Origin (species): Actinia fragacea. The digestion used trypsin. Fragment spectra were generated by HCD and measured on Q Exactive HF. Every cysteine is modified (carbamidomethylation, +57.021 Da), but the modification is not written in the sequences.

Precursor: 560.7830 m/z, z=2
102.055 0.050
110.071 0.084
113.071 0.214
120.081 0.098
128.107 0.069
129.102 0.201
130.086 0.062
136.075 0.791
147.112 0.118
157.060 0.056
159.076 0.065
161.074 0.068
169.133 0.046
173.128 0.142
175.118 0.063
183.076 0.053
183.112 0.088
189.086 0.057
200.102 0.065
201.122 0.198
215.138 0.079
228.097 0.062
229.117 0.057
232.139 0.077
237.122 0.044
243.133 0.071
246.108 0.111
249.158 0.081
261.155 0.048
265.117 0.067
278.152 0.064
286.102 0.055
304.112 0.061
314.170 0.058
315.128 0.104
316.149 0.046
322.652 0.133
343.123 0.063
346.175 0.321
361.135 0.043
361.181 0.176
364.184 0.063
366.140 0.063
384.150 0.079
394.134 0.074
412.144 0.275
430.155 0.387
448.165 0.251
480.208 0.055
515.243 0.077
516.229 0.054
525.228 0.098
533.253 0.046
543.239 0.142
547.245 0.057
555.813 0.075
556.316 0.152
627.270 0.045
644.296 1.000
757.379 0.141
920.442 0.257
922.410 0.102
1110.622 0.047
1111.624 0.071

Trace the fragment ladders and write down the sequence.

Precursor (2+) at m/z 560.7830: neutral mass 1119.551 Da.

For the y series, read from the C-terminus and start from water plus a proton (19.018):
y1 175.118: +156.100 = R
y2 232.139: +57.021 = G
y3 361.181: +129.042 = E
y? 547.245: +186.064 = possibly W, or A + D, or E + G
y? 644.296: +97.051 = P
y? 757.379: +113.083 = L/I
y? 920.442: +163.063 = Y
Remaining mass between the last y ion and MH+: 200.12 = possibly L/I + S, or T + V

In the b series, reading runs from the N-terminus and begins at a proton (1.007):
b2 201.122: +200.115 = possibly L/I + S, or T + V
b3 364.184: +163.062 = Y

The steps fix [200.115 Da]YLP[186.064 Da]EGR, where a mass stands for residues that they leave open. I and L are not distinguished.

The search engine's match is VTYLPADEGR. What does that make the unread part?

Gap 200.115 -> VT (200.116)
Gap 186.064 -> AD (186.064)
The peptide's calculated mass is 1119.556 Da.

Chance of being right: 99%
What each peak is: {"y1": 175.118, "y2": 232.139, "y3": 361.181, "y5": 547.245, "y6": 644.296, "y6^2": 322.652, "y7": 757.379, "y8": 920.442, "b2": 201.122, "b3": 364.184, "y5-H2O^2": 265.117, "y6-NH3": 627.270, "b2-H2O": 183.112, "b3-H2O": 346.175, "b5-H2O": 556.316, "a2": 173.128, "immonium E": 102.055, "immonium Y": 136.075}